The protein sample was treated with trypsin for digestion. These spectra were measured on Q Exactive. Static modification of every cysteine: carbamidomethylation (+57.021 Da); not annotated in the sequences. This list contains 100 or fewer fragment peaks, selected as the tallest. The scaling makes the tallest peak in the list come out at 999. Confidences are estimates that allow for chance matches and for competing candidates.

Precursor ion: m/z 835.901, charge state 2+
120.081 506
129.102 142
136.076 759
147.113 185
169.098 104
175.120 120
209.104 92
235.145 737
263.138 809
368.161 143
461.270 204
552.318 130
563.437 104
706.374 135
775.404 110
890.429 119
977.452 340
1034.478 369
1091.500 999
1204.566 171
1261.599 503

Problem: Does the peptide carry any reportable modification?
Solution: No, none to report.

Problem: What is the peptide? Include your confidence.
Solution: VYFGLGGSDANETNVK (0.99)

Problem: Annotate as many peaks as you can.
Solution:
* 147.113 = y1
* 461.270 = y4
* 775.404 = y7
* 890.429 = y8
* 977.452 = y9
* 1034.478 = y10
* 1091.500 = y11
* 1204.566 = y12
* 1261.599 = y13
* 263.138 = b2
* 129.102 = y1-H2O
* 235.145 = a2
* 368.161 = int YFG
* 120.081 = imm(F)
* 136.076 = imm(Y)

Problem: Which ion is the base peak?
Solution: At m/z 1091.500 the ion is y11, which denotes the last 11 residues (GGSDANETNVK), charge 1+.

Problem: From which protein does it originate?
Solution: Aminotransferase (Pden_0290, A1AYR0), residues 113 to 128.

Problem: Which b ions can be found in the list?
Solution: b2.

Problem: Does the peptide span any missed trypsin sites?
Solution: Count: 0.